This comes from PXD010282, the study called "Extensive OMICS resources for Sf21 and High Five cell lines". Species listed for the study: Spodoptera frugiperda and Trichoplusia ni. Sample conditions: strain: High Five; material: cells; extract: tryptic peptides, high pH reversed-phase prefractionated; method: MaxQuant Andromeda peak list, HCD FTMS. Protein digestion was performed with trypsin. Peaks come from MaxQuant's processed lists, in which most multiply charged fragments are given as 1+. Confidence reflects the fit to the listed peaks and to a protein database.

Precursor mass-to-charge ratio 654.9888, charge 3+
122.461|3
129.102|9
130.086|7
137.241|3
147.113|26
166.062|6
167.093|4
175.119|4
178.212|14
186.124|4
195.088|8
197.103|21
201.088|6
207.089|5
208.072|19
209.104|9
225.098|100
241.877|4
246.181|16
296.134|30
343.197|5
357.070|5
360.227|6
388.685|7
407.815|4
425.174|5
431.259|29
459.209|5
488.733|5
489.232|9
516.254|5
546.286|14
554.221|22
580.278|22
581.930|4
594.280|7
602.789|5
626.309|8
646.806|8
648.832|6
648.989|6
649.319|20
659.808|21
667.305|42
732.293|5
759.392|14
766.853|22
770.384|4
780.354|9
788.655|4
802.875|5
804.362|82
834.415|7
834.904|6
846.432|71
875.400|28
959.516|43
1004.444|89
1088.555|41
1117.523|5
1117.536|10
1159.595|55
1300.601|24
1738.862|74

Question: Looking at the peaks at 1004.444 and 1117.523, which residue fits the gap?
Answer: Peak-to-peak difference 113.079; matches leucine or isoleucine (L/I), residue mass 113.084.

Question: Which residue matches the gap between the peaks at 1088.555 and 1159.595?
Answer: The residue mass of alanine (A) is 71.037, which matches the gap of 71.040.

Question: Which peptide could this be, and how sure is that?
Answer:
- SHAEELHAEISNVDANVK 0.99

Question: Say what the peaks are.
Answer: 147.113 -> y1, 246.181 -> y2, 360.227 -> y3, 431.259 -> y4, 546.286 -> y5, 759.392 -> y7, 846.432 -> y8, 959.516 -> y9, 1088.555 -> y10, 1159.595 -> y11, 648.832 -> y12^2, 834.415 -> y15^2, 1738.862 -> y16, 225.098 -> b2, 296.134 -> b3, 425.174 -> b4, 554.221 -> b5, 667.305 -> b6, 804.362 -> b7, 875.400 -> b8, 1004.444 -> b9, 1117.523 -> b10, 602.789 -> b11^2, 659.808 -> b12^2, 766.853 -> b14^2, 129.102 -> y1-H2O, 130.086 -> y1-NH3, 343.197 -> y3-NH3, 207.089 -> b2-H2O, 1300.601 -> b12-H2O, 197.103 -> a2, 648.989 -> p-H2O^3, 649.319 -> p-NH3^3, 201.088 -> int(AE), 209.104 -> int(HA)